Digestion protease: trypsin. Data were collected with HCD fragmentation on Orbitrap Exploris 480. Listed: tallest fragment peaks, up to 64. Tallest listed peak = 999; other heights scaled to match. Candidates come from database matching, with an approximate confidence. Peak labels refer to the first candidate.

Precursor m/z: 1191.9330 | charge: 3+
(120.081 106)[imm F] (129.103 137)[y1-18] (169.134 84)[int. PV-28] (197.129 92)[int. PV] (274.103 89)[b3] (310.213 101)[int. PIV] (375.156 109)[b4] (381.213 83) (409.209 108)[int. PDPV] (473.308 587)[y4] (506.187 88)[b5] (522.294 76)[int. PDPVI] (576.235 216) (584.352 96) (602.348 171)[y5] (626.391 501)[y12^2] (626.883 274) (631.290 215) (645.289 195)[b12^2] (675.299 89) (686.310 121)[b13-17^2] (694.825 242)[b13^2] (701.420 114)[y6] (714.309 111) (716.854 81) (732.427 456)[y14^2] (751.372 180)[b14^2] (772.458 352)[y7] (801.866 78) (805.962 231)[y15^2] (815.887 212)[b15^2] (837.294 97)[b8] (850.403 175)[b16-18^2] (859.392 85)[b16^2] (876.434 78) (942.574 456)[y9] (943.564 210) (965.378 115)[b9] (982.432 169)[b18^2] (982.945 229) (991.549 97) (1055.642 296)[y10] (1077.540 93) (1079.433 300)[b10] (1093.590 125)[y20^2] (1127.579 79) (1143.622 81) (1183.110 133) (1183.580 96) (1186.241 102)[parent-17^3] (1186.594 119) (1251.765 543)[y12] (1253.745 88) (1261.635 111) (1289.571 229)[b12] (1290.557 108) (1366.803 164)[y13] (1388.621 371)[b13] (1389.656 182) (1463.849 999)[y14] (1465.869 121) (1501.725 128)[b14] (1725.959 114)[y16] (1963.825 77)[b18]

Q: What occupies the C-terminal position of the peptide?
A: That is lysine (K).

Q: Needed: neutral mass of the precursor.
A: (m/z − 1.00728) × 3 = 3572.777 Da.

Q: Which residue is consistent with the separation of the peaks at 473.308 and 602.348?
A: Gap: 129.040 | Match: glutamate (E) | Residue mass: 129.043

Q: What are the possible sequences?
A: TGDTMSDEKNPIVLESMDFPDPVIGIAVEPKTK
Confidence: 99%

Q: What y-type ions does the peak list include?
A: y4, y5, y6, y7, y9, y10, y12, y13, y14, y15, y16 and y20.